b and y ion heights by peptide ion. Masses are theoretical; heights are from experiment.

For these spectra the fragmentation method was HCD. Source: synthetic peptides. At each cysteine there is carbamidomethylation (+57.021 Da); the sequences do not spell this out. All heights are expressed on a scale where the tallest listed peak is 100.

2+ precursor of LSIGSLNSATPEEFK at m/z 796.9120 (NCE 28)
147.113 = 8% = y1
201.123 = 48% = b2
294.181 = 18% = y2
371.229 = 6% = b4
423.224 = 11% = y3
458.261 = 11% = b5
552.266 = 3% = y4
568.285 = 4% = y10^2
571.345 = 4% = b6
649.319 = 100% = y5
685.388 = 3% = b7
696.854 = 9% = y13^2
750.367 = 33% = y6
772.420 = 6% = b8
821.404 = 29% = y7
908.436 = 51% = y8
944.505 = 4% = b10
1022.479 = 74% = y9
1135.563 = 25% = y10
1392.701 = 16% = y13

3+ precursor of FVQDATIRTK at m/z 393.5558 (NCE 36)
147.113 = 13% = y1
247.144 = 13% = b2
248.160 = 15% = y2
259.176 = 2% = y4^2
309.700 = 18% = y5^2
345.219 = 16% = y6^2
402.732 = 3% = y7^2
404.262 = 54% = y3
490.230 = 2% = b4
517.346 = 84% = y4
618.393 = 94% = y5
689.430 = 100% = y6
804.457 = 88% = y7
932.516 = 11% = y8

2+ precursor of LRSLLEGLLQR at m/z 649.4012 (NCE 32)
175.119 = 65% = y1
270.192 = 24% = b2
303.178 = 8% = y2
357.224 = 9% = b3
416.262 = 6% = y3
441.774 = 6% = b8^2
470.309 = 4% = b4
529.346 = 3% = y4
583.393 = 10% = b5
586.367 = 73% = y5
592.859 = 13% = y10^2
712.435 = 44% = b6
715.410 = 37% = y6
769.457 = 21% = b7
828.494 = 30% = y7
882.541 = 48% = b8
941.578 = 21% = y8
995.625 = 40% = b9
1028.610 = 100% = y9
1123.683 = 38% = b10

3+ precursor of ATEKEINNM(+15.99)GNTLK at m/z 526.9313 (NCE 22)
147.113 = 12% = y1
173.092 = 43% = b2
260.197 = 5% = y2
302.135 = 1% = b3
336.682 = 1% = b6^2
340.176 = 9% = y6^2
361.245 = 6% = y3
393.703 = 9% = b7^2
397.197 = 35% = y7^2
430.230 = 2% = b4
450.725 = 23% = b8^2
454.219 = 16% = y8^2
475.287 = 4% = y4
510.761 = 3% = y9^2
524.242 = 31% = b9^2
532.309 = 73% = y5
552.753 = 1% = b10^2
559.272 = 7% = b5
575.282 = 1% = y10^2
609.775 = 1% = b11^2
639.330 = 17% = y11^2
660.298 = 5% = b12^2
672.356 = 19% = b6
679.344 = 18% = y6
703.851 = 100% = y12^2
716.840 = 2% = b13^2
754.375 = 26% = y13^2
786.399 = 15% = b7
793.387 = 15% = y7
900.442 = 6% = b8
907.430 = 3% = y8
1149.557 = 1% = y10

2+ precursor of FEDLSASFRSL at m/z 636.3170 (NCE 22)
132.102 = 1% = y1
219.134 = 9% = y2
277.118 = 54% = b2
375.235 = 9% = y3
384.206 = 1% = y7^2
392.145 = 61% = b3
440.748 = 1% = y8^2
498.261 = 2% = y9^2
505.229 = 27% = b4
522.303 = 18% = y4
527.254 = 10% = b9^2
562.783 = 3% = y10^2
570.770 = 11% = b10^2
592.261 = 17% = b5
609.336 = 47% = y5
663.298 = 10% = b6
680.373 = 52% = y6
750.330 = 4% = b7
767.405 = 100% = y7
880.489 = 19% = y8
897.399 = 1% = b8
995.516 = 64% = y9
1053.500 = 8% = b9
1124.558 = 5% = y10

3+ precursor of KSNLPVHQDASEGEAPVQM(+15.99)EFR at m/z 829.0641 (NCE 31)
175.119 = 22% = y1
216.134 = 12% = b2
322.187 = 13% = y2
443.261 = 20% = b4
451.230 = 14% = y3
461.726 = 60% = y7^2
497.245 = 25% = y8^2
510.267 = 27% = b9^2
545.786 = 18% = b10^2
589.302 = 17% = b11^2
639.382 = 11% = b6
653.823 = 27% = b12^2
682.334 = 20% = b13^2
726.324 = 24% = y5
746.855 = 38% = b14^2
782.374 = 59% = b15^2
825.392 = 13% = y6
880.434 = 12% = b17^2
922.445 = 100% = y7
923.905 = 17% = y16^2
993.482 = 29% = y8
1021.965 = 15% = y18^2
1179.546 = 42% = y10
1306.639 = 11% = b12
1308.589 = 11% = y11
1563.740 = 17% = b15

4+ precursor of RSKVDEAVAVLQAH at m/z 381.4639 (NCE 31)
156.077 = 100% = y1
227.114 = 39% = y2
234.632 = 7% = y4^2
244.140 = 1% = b2
284.166 = 1% = y5^2
293.669 = 9% = b5^2
355.172 = 18% = y3
358.190 = 4% = b6^2
372.235 = 2% = b3
393.709 = 27% = b7^2
443.243 = 22% = b8^2
456.249 = 8% = y13^3
468.257 = 44% = y4
469.259 = 9% = y9^2
471.304 = 7% = b4
478.762 = 10% = b9^2
528.296 = 1% = b10^2
567.325 = 6% = y5
586.331 = 8% = b5
638.362 = 1% = y6
640.354 = 4% = y12^2
715.373 = 4% = b6
786.410 = 12% = b7
885.479 = 4% = b8
956.516 = 7% = b9

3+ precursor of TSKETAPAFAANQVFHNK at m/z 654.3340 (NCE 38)
147.113 = 12% = y1
189.087 = 5% = b2
261.156 = 72% = y2
317.182 = 11% = b3
358.185 = 25% = b7^2
393.703 = 19% = b8^2
398.215 = 95% = y3
446.225 = 23% = b4
467.237 = 17% = b9^2
502.756 = 5% = b10^2
545.283 = 77% = y4
547.272 = 13% = b5
588.301 = 4% = y10^2
618.309 = 68% = b6
644.352 = 49% = y5
672.346 = 12% = y12^2
715.362 = 5% = b7
758.389 = 5% = y14^2
772.410 = 14% = y6
786.399 = 100% = b8
886.453 = 40% = y7
933.468 = 21% = b9
957.490 = 47% = y8
1028.527 = 25% = y9
1175.596 = 15% = y10
1246.633 = 4% = y11

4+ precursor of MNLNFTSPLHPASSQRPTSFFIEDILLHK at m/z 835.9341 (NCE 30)
147.113 = 13% = y1
246.091 = 100% = b2
284.172 = 22% = y2
359.175 = 25% = b3
397.256 = 5% = y3
473.218 = 10% = b4
510.340 = 5% = y4
620.286 = 8% = b5
623.424 = 11% = y5
662.329 = 8% = b12^2
729.392 = 15% = y19^3
749.361 = 6% = b14^2
775.078 = 10% = y20^3
813.391 = 11% = b15^2
845.124 = 24% = y22^3
867.493 = 11% = y7
874.134 = 28% = y23^3
907.817 = 47% = y24^3
956.840 = 38% = y25^3
994.854 = 44% = y26^3
1009.539 = 13% = y17^2
1032.549 = 35% = y27^3
1065.541 = 9% = b28^3
1070.563 = 16% = y28^3
1093.584 = 63% = y19^2
1267.182 = 9% = y22^2
1310.698 = 9% = y23^2

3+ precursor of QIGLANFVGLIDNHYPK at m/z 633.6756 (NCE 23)
147.113 = 2% = y1
242.150 = 10% = b2
244.166 = 4% = y2
299.171 = 11% = b3
407.229 = 2% = y3
412.255 = 6% = b4
483.293 = 2% = b5
528.777 = 1% = y9^2
578.311 = 4% = y10^2
651.846 = 3% = y11^2
708.867 = 14% = y12^2
744.386 = 43% = y13^2
773.358 = 3% = y6
800.928 = 22% = y14^2
829.438 = 100% = y15^2
885.981 = 16% = y16^2
1056.547 = 4% = y9

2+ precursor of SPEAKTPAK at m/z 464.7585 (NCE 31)
147.113 = 63% = y1
185.092 = 41% = b2
314.135 = 8% = b3
315.203 = 36% = y3
421.243 = 100% = y8^2
614.314 = 11% = b6
615.382 = 39% = y6
744.425 = 58% = y7

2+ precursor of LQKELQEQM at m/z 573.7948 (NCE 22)
150.058 = 39% = y1
242.150 = 77% = b2
278.117 = 33% = y2
407.159 = 17% = y3
435.240 = 13% = b7^2
499.269 = 76% = b8^2
517.253 = 18% = y8^2
535.218 = 36% = y4
612.372 = 33% = b5
740.430 = 50% = b6
777.345 = 12% = y6
869.473 = 40% = b7
905.440 = 100% = y7
997.531 = 23% = b8